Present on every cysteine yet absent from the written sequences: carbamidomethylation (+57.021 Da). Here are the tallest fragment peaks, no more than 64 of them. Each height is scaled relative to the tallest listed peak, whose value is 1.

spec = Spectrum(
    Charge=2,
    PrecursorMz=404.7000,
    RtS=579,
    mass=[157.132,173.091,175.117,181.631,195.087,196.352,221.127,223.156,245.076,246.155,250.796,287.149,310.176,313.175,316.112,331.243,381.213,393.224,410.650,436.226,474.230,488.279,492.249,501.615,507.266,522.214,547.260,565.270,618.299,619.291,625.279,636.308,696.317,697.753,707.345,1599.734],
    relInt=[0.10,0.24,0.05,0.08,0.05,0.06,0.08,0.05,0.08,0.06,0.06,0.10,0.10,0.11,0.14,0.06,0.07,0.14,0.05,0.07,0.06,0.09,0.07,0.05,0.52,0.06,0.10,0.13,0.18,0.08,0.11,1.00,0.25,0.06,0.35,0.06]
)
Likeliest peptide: TAENFRA
How sure: very high, 99%
Mods: none
Theoretical neutral mass: 807.3875 Da
Bond coverage: 5 of 6
Annotation:
| m/z | ion |
|---|---|
| 636.31 | y5 |
| 507.27 | y4 |
| 707.35 | y6 |
| 173.09 | b2 |
| 618.30 | y5-H2O |
| 393.22 | y3 |
| 547.26 | internal-ENFR |
| 246.16 | y2 |

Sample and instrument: This sample is of Saccharomyces cerevisiae origin. Conditions of this sample: strain: BY4741; material: isolated vacuoles; genotype: wild type; time: stationary phase. Cleaved with trypsin. Run on Orbitrap Eclipse, fragmented with HCD.